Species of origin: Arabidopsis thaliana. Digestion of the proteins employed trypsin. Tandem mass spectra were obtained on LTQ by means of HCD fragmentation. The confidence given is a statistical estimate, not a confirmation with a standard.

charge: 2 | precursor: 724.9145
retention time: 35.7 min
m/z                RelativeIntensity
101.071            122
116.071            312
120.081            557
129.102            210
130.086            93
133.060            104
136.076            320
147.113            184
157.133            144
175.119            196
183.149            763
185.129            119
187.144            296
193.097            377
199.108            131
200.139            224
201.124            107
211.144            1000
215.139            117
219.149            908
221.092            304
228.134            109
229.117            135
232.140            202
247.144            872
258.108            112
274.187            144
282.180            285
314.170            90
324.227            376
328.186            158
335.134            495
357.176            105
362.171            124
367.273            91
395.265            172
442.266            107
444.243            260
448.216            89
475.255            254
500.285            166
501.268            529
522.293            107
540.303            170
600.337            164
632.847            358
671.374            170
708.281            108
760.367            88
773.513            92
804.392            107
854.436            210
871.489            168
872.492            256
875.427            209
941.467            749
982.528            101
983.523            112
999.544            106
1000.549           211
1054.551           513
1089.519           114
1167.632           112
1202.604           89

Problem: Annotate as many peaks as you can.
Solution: {"Q immonium": 101.071, "a2": 157.133, "y1": 175.119, "b2": 185.129, "y2": 274.187, "b3": 282.180, "internal PLL": 324.227, "a4": 367.273, "b4": 395.265, "y4": 500.285, "internal PLLSE": 540.303, "y11^2": 632.847, "y7": 854.436, "y8": 941.467, "y9": 1054.551, "y10": 1167.632}

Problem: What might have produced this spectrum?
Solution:
1) LAPLLSEPQPEVR [90%]
Further peaks fit a co-eluting peptide: FVIDVANTM[Oxidation]KPTP, 2+, precursor 724.88. Ions: y1 116.071, b2 247.144, y3 314.170, y4 442.266, b4 475.255, y7 804.392, y8 875.427, y10 1089.519, y11 1202.604